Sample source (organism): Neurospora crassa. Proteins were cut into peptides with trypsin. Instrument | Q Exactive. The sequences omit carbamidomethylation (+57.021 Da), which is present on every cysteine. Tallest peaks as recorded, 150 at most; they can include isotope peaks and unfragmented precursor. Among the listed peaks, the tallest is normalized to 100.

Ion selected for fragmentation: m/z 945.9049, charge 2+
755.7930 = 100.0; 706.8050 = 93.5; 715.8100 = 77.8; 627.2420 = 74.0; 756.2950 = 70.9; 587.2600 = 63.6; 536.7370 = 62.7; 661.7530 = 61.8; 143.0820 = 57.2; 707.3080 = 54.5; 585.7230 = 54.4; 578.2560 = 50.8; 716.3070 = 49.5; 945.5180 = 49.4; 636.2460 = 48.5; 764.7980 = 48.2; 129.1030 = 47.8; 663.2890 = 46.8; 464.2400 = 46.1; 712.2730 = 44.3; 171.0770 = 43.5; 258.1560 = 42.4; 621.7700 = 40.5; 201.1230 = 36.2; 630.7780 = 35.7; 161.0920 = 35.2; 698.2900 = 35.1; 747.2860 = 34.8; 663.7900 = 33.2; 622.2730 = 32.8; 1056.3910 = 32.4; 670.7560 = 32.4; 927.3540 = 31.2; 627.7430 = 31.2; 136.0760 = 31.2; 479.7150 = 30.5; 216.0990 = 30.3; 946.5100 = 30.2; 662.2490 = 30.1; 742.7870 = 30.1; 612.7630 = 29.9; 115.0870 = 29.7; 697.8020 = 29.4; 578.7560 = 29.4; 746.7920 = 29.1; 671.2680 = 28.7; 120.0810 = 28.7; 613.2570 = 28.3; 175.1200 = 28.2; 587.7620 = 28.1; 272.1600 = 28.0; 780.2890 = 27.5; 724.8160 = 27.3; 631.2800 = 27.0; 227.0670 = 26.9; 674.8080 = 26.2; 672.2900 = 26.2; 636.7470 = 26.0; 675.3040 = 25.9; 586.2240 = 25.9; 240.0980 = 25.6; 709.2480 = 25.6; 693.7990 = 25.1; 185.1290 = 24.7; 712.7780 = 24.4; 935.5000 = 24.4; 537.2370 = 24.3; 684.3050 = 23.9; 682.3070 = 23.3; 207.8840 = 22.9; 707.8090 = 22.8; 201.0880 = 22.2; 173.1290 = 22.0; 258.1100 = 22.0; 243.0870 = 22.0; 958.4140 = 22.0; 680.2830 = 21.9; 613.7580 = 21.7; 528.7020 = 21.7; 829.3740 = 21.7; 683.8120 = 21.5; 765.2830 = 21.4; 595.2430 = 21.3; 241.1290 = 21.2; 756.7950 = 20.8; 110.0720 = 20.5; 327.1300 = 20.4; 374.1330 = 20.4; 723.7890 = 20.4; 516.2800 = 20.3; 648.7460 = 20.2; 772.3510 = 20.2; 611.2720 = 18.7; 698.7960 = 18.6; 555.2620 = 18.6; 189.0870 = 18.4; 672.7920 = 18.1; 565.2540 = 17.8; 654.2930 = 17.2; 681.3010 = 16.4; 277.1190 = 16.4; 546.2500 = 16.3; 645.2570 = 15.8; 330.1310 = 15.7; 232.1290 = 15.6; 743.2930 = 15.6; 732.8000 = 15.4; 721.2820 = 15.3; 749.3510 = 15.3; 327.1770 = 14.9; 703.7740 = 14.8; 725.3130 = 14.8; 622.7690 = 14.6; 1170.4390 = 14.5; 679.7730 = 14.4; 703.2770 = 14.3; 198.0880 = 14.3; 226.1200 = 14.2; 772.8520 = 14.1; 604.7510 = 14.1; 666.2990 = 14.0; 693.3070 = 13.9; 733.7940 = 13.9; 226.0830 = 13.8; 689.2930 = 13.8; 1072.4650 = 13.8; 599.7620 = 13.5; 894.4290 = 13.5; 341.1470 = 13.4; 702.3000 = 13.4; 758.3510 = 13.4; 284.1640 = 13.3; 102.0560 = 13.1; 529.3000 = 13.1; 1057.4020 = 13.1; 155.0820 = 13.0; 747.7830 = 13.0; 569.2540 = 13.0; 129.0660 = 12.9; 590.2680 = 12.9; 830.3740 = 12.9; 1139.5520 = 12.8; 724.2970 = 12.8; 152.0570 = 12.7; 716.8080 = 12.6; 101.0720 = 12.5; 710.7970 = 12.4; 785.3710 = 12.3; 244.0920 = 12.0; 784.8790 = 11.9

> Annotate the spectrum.
imm. E (102.0560), imm. H (110.0720), imm. F (120.0810), y(2)-H2O (143.0820), y(2) (161.0920), y(3) (232.1290), b(2)-NH3 (241.1290), b(2) (258.1560), int SIA (272.1600), b(3)-H3PO4 (327.1770), b(4)-H3PO4 (464.2400), b(8)-H3PO4++ (479.7150), b(8)++ (528.7020), b(9)-H3PO4++ (536.7370), b(9)-H3PO4++ isotope (537.2370), b(9)++ (585.7230), b(9)++ isotope (586.2240), b(10)-H3PO4++ (587.2600), b(10)-H3PO4++ isotope (587.7620), b(5)-H3PO4 (611.2720), b(10)-H2O++ (627.2420), b(10)-H2O++ isotope (627.7430), b(11)-H3PO4++ (630.7780), b(11)-H3PO4++ isotope (631.2800), b(10)++ (636.2460), b(10)++ isotope (636.7470), b(11)-H2O++ (670.7560), b(12)-H3PO4++ (681.3010), b(6)-H3PO4 (682.3070), b(5) (709.2480), b(12)-H2O++ (721.2820), b(13)-H3PO4++ (724.8160), b(13)-H3PO4++ isotope (725.3130), b(13)-H2O++ (764.7980), b(13)-NH3++ (765.2830), b(6) (780.2890), b(7)-H3PO4 (829.3740), b(7)-H3PO4 isotope (830.3740), b(7) (927.3540), b(8)-H3PO4 (958.4140), b(8) (1056.3910), b(8) isotope (1057.4020), b(9)-H3PO4 (1072.4650), b(9) (1170.4390)

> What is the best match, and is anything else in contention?
TRS(+79.97)HM(+15.99)AFENTSTSIAAA (prob. 95%)

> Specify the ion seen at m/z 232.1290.
You are looking at y(3) at m/z 232.1290, which corresponds to the last 3 residues (AAA), charge 1+.

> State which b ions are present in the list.
b2, b5, b6, b7, b8, b9 and b10.

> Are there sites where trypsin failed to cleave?
Uncut after R2; total 1.

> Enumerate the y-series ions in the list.
y2 and y3.